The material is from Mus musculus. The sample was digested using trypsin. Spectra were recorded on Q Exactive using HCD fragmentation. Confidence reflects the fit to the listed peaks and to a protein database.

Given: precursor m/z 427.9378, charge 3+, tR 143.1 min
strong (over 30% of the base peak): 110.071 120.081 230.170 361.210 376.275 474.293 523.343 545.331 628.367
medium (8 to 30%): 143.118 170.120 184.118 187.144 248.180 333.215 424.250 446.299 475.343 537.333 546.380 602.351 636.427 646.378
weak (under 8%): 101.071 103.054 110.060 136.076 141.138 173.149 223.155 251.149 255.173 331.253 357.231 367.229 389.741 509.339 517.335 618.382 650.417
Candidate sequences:
1. (tmt)-MLATLFK(tmt), near certain, 99%
PTMs: a TMT 6/10/11-plex tag on the N-terminus and a TMT 6/10/11-plex tag on K7; Theoretical neutral mass: 1280.7932 Da; Intensity explained: 68%; Protein: COP9 signalosome complex subunit 4 (Cops4, O88544); Residues: 245-251; Measured neutral mass: 1280.792 Da; Residues the ladder does not order: none
Peak annotations:
mz,ion
120.081,imm F
230.170,tag ion
333.215,a1
361.210,b1
376.275,y1
446.299,a2
474.293,b2
517.335,a3
523.343,y2
545.331,b3
618.382,a4
628.367,b4-H2O
636.427,y3
646.378,b4